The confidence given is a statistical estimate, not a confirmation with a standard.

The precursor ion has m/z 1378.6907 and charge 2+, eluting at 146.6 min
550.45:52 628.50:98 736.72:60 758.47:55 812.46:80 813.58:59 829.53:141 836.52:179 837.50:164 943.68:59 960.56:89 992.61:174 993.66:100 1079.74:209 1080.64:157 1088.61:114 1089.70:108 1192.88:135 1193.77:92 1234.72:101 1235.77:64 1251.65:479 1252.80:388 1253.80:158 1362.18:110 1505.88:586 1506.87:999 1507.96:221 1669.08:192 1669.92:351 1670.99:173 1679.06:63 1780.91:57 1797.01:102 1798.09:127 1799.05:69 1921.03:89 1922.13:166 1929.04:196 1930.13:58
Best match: [+57.0215]-AQAGLFLAMQYPSEISGVTNADFLR [35%] / none of these [65%]
Measured neutral mass: 2755.367 Da
Ions assigned:
* 550.45 = y(4)
* 628.50 = b(6)-NH3
* 758.47 = b(7)
* 812.46 = b(8)-NH3
* 829.53 = b(8)
* 836.52 = y(7)
* 943.68 = b(9)-NH3
* 960.56 = b(9)
* 992.61 = y(9)
* 993.66 = y(9) M+1
* 1079.74 = y(10)
* 1080.64 = y(10) M+1
* 1088.61 = b(10)
* 1192.88 = y(11)
* 1193.77 = y(11) M+1
* 1234.72 = b(11)-NH3
* 1235.77 = b(11)-NH3 M+1
* 1251.65 = b(11)
* 1252.80 = b(11) M+1
* 1505.88 = y(14)
* 1669.08 = y(15)
* 1797.01 = y(16)
* 1798.09 = y(16) M+1
* 1921.03 = b(18)

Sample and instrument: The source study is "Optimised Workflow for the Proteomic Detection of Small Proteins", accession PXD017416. In terms of species, the sample is from Bacillus subtilis subsp. subtilis str. 168. Recorded for this sample: strain: 168 trp+; material: cells; extract: trypsin digest; method: LTQ Orbitrap Elite, CID. The proteins underwent trypsin digestion. Fragmented using CID. Fragment tolerance: 0.5 m/z.